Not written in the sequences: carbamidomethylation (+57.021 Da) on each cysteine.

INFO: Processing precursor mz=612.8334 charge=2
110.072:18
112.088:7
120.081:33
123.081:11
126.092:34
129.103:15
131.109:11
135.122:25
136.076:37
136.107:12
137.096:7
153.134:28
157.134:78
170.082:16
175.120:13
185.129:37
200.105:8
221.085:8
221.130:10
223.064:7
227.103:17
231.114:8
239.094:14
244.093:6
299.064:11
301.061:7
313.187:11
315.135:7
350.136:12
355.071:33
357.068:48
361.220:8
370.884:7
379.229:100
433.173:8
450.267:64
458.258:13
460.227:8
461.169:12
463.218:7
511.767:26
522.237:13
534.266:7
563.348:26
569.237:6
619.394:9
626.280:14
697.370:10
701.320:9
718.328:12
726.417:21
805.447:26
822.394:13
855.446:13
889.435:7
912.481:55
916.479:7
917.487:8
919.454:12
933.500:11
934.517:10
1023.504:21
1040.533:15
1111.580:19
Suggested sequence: LAQGEYIAPEK(+6)
P(correct): 99%
PTMs: a heavy SILAC label on K11 | Monoisotopic mass: 1223.6493 Da | Precursor mass error: +2.4 ppm | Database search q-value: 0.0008 | Neutral mass: 1223.652 Da | Stretches of unproven order: P9-E10
Fragment matches:
135.122	y1-18
136.076	immonium Y
136.107	y1-17
153.134	y1
157.134	a2
185.129	b2
200.105	int. AQ
227.103	int. PE
313.187	b3
350.136	int. GEY
361.220	y3-18
379.229	y3
450.267	y4
463.218	int. GEYI
511.767	y9-18(2+)
563.348	y5
726.417	y6
855.446	y7
912.481	y8
1023.504	y9-17
1040.533	y9
1111.580	y10

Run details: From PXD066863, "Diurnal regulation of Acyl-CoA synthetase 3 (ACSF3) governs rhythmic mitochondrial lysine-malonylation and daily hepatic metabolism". The sample originates from Mus musculus. The sample: material: liver; genotype: Acsf3 knockdown (sh-Acsf3); time: 21 hour; extract: anti-malonyl-lysine antibody enrichment; spike-in: heavy SILAC liver reference mix. Enzymatic digestion was performed using trypsin. Run on Orbitrap Exploris 480, fragmented with HCD.